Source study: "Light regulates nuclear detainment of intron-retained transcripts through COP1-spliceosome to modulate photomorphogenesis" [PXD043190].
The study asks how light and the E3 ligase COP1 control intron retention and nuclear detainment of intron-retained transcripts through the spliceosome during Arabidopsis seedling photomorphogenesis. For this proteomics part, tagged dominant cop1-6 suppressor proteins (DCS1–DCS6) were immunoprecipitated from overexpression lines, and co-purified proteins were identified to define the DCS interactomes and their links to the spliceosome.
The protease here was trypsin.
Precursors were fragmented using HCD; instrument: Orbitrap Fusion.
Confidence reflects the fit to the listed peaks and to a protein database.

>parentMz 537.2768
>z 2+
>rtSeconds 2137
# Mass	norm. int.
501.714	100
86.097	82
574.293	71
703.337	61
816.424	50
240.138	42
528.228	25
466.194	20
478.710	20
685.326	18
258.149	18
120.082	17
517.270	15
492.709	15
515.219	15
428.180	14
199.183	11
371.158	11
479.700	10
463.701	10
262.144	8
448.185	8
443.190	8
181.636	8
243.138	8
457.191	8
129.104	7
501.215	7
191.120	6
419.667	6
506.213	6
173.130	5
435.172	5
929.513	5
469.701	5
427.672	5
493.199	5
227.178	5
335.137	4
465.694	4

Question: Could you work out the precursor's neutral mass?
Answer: Taking the proton mass 1.00728 off the m/z and then multiplying by 2 gives 1072.539 Da.

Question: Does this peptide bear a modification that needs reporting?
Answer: Negative.

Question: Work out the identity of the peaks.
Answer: 262.144 = y2, 517.270 = y5, 574.293 = y6, 703.337 = y7, 816.424 = y8, 929.513 = y9, 258.149 = b3, 129.104 = y1-H2O, 685.326 = y7-H2O, 240.138 = b3-H2O, 199.183 = internal IL-CO, 227.178 = internal IL, 243.138 = internal LE, 86.097 = L/I immonium

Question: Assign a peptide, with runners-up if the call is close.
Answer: GSILEGPSADK
ID confidence: 99%

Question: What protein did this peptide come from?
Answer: Importin subunit beta-1 (KPNB1, Q9FJD4), residues 392 to 402.